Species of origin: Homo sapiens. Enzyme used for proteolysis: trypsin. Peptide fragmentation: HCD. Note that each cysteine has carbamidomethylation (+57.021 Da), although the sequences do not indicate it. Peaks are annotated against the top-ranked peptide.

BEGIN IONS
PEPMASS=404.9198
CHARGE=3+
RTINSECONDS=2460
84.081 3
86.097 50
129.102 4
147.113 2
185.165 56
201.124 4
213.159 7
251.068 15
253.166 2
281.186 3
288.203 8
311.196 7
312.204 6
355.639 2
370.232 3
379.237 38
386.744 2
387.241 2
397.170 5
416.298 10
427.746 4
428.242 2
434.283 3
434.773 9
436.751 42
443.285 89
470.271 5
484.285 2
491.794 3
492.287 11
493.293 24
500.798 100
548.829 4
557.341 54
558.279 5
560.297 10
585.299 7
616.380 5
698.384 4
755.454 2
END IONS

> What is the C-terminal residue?
Lysine (K).

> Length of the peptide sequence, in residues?
Length: 10 residues.

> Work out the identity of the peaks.
500.798 [y8++]; 443.285 [y7++]; 185.165 [a2]; 557.341 [y9++]; 86.097 [immonium L/I]; 492.287 [y8-NH3++]; 416.298 [y3]; 434.773 [y7-NH3++]; 213.159 [b2]; 470.271 [int. LRAE]; 616.380 [y5]; 129.102 [y1-H2O]; 548.829 [y9-NH3++]; 84.081 [immonium K-NH3]; 434.283 [y7-H2O++]; 491.794 [y8-H2O++]; 147.113 [y1]; 386.744 [y6++]; 755.454 [y6-NH3]

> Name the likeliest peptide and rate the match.
VIDLRAELRK
Estimated confidence: 0.99